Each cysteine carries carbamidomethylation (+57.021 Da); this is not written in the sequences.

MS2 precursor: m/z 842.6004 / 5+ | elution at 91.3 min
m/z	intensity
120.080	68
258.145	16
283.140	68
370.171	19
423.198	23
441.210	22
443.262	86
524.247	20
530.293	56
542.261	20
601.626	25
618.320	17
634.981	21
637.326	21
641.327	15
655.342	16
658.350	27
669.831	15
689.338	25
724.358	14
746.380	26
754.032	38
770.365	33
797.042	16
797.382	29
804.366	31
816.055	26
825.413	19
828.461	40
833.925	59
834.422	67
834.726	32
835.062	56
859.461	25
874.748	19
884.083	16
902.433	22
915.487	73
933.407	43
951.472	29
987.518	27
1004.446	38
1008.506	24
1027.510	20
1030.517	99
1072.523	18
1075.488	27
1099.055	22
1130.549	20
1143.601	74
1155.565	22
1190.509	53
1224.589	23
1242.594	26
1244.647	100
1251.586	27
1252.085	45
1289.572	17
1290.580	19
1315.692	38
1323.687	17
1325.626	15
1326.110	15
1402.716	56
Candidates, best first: {"TLHGHGPHEVSVHLGDEVLEDEGGFVTAVDAAEDWQEAR": "90%"}
PTMs: none
Theoretical neutral mass: 4207.9471 Da
Precursor error: +4.4 ppm
Bonds covered: 12 of 38
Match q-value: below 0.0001
From protein: Transmembrane protein (TGME49_222300, S8GU09)
Protein positions: 592-630
Explained peaks:
120.080	68	F immonium
258.145	16	?
283.140	68	?
370.171	19	?
423.198	23	int HLGD
441.210	22	?
443.262	86	?
524.247	20	?
530.293	56	?
542.261	20	?
601.626	25	b17+++
618.320	17	?
634.981	21	?
637.326	21	?
641.327	15	?
655.342	16	?
658.350	27	?
669.831	15	?
689.338	25	y5
724.358	14	?
746.380	26	?
754.032	38	?
770.365	33	?
797.042	16	?
797.382	29	?
804.366	31	y6
816.055	26	?
825.413	19	?
828.461	40	?
833.925	59	?
834.422	67	?
834.726	32	b24+++
835.062	56	b24+++ isotope
859.461	25	?
874.748	19	?
884.083	16	?
902.433	22	?
915.487	73	?
933.407	43	y7
951.472	29	b18++
987.518	27	?
1004.446	38	y8
1008.506	24	?
1027.510	20	?
1030.517	99	?
1072.523	18	b20++
1075.488	27	y9
1099.055	22	?
1130.549	20	?
1143.601	74	?
1155.565	22	?
1190.509	53	y10
1224.589	23	?
1242.594	26	b24-H2O++
1244.647	100	?
1251.586	27	b24++
1252.085	45	b24++ isotope
1289.572	17	y11
1290.580	19	y11 isotope
1315.692	38	?
1323.687	17	?
1325.626	15	?
1326.110	15	y24++
1402.716	56	?

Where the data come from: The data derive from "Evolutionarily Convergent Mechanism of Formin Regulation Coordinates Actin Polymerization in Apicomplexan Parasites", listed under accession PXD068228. The specimen is from Toxoplasma gondii ME49. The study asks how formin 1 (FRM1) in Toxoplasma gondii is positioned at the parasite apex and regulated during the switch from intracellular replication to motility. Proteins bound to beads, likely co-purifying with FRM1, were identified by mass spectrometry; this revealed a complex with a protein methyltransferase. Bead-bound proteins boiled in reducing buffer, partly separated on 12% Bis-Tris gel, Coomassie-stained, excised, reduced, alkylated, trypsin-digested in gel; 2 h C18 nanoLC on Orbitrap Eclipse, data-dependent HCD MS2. Experimental condition: strain: ME49; extract: in-gel tryptic digest. Cleavage enzyme: trypsin. Acquisition instrument: Orbitrap Eclipse.